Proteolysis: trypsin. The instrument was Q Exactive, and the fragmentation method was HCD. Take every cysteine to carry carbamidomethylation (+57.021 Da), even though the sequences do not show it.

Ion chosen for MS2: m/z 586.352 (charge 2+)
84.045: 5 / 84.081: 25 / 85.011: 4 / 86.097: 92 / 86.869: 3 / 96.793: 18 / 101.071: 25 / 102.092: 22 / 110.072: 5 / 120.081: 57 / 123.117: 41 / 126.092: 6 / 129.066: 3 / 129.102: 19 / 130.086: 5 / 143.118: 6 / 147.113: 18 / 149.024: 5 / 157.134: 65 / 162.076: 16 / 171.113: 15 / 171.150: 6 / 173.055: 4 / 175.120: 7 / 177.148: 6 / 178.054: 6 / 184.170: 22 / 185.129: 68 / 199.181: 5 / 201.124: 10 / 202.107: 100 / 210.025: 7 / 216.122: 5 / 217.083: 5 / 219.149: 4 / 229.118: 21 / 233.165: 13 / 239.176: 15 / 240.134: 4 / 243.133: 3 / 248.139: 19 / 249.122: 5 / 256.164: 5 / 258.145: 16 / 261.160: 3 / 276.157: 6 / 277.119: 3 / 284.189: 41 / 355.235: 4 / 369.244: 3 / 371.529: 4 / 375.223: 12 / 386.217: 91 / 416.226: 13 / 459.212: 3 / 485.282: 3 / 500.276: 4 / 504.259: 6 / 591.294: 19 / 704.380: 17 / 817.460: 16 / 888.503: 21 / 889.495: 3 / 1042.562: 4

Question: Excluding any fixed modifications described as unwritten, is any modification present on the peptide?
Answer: No modification to report.

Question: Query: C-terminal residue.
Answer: K = lysine.

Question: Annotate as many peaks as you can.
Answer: 147.113 y1, 276.157 y2, 375.223 y3, 504.259 y4, 591.294 y5, 704.380 y6, 817.460 y7, 888.503 y8, 185.129 b2, 355.235 b4, 129.102 y1-H2O, 130.086 y1-NH3, 258.145 y2-H2O, 485.282 y9-H2O^2, 157.134 a2, 84.045 Imm-E-H2O, 84.081 Imm-K-NH3, 86.097 Imm-L/I

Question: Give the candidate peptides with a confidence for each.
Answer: ALVALLSEVEK (confidence 0.99)